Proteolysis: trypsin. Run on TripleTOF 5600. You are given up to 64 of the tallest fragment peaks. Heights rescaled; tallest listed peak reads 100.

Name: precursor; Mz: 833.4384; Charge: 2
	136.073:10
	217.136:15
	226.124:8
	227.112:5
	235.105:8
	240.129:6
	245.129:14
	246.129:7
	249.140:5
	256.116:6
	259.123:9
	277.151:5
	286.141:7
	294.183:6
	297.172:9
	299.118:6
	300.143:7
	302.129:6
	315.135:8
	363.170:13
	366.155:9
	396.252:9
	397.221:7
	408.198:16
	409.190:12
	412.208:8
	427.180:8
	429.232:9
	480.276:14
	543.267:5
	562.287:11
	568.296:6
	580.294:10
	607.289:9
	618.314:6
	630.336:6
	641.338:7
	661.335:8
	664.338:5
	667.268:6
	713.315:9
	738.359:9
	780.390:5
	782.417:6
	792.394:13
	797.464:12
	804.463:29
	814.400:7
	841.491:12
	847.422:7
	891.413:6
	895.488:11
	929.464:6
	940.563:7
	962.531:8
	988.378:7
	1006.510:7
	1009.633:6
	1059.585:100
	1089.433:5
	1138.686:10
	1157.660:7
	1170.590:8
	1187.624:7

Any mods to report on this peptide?
No, there is none to report.

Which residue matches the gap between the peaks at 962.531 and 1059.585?
A residue mass of 97.053, that of proline (P), matches the observed gap of 97.054.

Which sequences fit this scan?
MIYAQPGTPGAVVSFK
Est. probability: 99%
Not ruled out: none

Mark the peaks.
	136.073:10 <Imm-Y>
	217.136:15 <a2>
	226.124:8 <unknown>
	227.112:5 <unknown>
	235.105:8 <unknown>
	240.129:6 <unknown>
	245.129:14 <b2>
	246.129:7 <unknown>
	249.140:5 <unknown>
	256.116:6 <unknown>
	259.123:9 <unknown>
	277.151:5 <y2-NH3>
	286.141:7 <unknown>
	294.183:6 <y2>
	297.172:9 <unknown>
	299.118:6 <unknown>
	300.143:7 <unknown>
	302.129:6 <unknown>
	315.135:8 <unknown>
	363.170:13 <unknown>
	366.155:9 <unknown>
	396.252:9 <unknown>
	397.221:7 <unknown>
	408.198:16 <b3>
	409.190:12 <unknown>
	412.208:8 <unknown>
	427.180:8 <unknown>
	429.232:9 <unknown>
	480.276:14 <y4>
	543.267:5 <unknown>
	562.287:11 <unknown>
	568.296:6 <unknown>
	580.294:10 <unknown>
	607.289:9 <b5>
	618.314:6 <unknown>
	630.336:6 <unknown>
	641.338:7 <unknown>
	661.335:8 <unknown>
	664.338:5 <unknown>
	667.268:6 <unknown>
	713.315:9 <unknown>
	738.359:9 <unknown>
	780.390:5 <unknown>
	782.417:6 <unknown>
	792.394:13 <unknown>
	797.464:12 <unknown>
	804.463:29 <y8>
	814.400:7 <unknown>
	841.491:12 <unknown>
	847.422:7 <unknown>
	891.413:6 <unknown>
	895.488:11 <unknown>
	929.464:6 <unknown>
	940.563:7 <unknown>
	962.531:8 <y10>
	988.378:7 <unknown>
	1006.510:7 <unknown>
	1009.633:6 <unknown>
	1059.585:100 <y11>
	1089.433:5 <unknown>
	1138.686:10 <unknown>
	1157.660:7 <unknown>
	1170.590:8 <unknown>
	1187.624:7 <y12>

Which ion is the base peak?
The ion observed at m/z 1059.585 is y11. It represents the last 11 residues (PGTPGAVVSFK), charge 1+.

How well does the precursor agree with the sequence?
Theoretical m/z = 833.4371, thus error = +1.6 ppm.

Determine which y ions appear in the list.
y2, y4, y8, y10, y11 and y12.

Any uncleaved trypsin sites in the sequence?
None present.